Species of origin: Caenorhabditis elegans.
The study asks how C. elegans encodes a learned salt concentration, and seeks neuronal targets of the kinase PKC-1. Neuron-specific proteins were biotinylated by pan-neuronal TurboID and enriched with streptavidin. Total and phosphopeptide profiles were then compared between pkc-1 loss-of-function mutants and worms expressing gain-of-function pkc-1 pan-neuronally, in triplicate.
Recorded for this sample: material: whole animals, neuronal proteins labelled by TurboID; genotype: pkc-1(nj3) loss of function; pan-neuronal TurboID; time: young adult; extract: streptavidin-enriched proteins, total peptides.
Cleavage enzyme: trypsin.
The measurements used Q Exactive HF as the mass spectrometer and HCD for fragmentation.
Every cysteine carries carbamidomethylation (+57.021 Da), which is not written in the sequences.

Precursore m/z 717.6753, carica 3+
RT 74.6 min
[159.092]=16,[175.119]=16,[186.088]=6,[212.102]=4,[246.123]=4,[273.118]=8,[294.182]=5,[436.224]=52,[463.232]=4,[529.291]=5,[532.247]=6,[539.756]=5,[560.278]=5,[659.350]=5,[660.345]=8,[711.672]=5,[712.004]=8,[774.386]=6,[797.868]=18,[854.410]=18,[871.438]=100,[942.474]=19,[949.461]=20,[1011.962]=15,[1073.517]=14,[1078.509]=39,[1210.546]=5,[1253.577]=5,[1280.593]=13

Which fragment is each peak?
{"175.12": "y1", "212.10": "int(PN)", "436.22": "y7++", "463.23": "y8-NH3++", "532.25": "y4", "539.76": "b10++", "660.35": "y5", "711.67": "precursor-H2O+++", "712.00": "precursor-NH3+++", "774.39": "y6", "797.87": "y14++", "854.41": "y15++", "871.44": "y7", "942.47": "y8", "949.46": "b9", "1011.96": "y18++", "1073.52": "y9", "1078.51": "b10", "1280.59": "b12"}

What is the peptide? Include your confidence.
KGEEITGSFEMAPNKNNER
Probability: 0.99
Runners-up: none

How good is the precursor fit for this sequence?
Taking 717.6760 as the calculated m/z, the error equals -1.0 ppm.

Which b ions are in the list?
b9, b10 and b12.

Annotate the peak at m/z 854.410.
The m/z 854.410 peak is y15++, meaning the last 15 residues (ITGSFEMAPNKNNER), charge 2+.

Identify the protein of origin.
Protein arginine N-methyltransferase 1 (prmt-1, Q9U2X0), residues 304 to 322.